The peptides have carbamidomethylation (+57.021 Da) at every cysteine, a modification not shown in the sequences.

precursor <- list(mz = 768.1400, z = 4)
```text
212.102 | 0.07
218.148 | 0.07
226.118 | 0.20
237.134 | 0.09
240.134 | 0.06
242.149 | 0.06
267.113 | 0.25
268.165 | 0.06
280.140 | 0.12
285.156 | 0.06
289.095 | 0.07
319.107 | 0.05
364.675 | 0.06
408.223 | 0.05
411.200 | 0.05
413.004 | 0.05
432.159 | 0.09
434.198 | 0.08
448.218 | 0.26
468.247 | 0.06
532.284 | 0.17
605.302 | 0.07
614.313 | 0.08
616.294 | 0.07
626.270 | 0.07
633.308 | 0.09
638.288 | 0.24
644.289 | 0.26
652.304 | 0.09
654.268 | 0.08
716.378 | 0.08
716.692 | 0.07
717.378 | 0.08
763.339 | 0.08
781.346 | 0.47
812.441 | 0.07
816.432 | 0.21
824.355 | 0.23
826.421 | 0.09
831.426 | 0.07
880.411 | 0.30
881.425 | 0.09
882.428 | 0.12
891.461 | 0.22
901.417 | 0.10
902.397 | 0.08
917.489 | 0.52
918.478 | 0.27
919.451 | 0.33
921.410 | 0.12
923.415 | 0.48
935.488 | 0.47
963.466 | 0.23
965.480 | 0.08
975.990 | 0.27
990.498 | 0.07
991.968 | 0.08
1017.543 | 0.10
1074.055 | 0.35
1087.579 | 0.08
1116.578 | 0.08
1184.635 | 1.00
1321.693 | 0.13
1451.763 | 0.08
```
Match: [Carbamyl]-VHKEDDGVPVICQVEHPAVTGNLQTQR (prob. 0.90)
Mods: carbamylation on the N-terminus
Theoretical neutral mass: 3068.5098 Da
Bonds covered: 12 of 26
Protein: Cell adhesion molecule 1 (CADM1, Q9BY67)
Taxon: Homo sapiens
Measured neutral mass: 3068.531 Da
Fragment assignments: internal-LQ at 242.149; internal-PAV at 268.165; b2 at 280.140; internal-GNL at 285.156; internal-CQ at 289.095; y4 at 532.284; b5 at 652.304; y19^3+ at 716.378; y7 at 816.432; b7 at 824.355; y8 at 917.489; y16^2+ at 919.451; b8 at 923.415; y17^2+ at 975.990; b17^2+ at 991.968; y19^2+ at 1074.055; y10 at 1087.579; y11 at 1184.635; y12 at 1321.693

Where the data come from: The material is from Homo sapiens. The study measures proteins newly made in response to brain-derived neurotrophic factor by combining azidohomoalanine labelling and click-chemistry enrichment (BONCAT) with SILAC (BONLAC). These runs are HEK cell experiments, analysed as BONCAT-enriched and whole-lysate samples in forward and reverse (label swap) SILAC setups, each fractionated by HILIC. Experimental condition: material: cultured cells; fraction: HILIC fraction 13. Digested with trypsin. The data were collected using HCD fragmentation.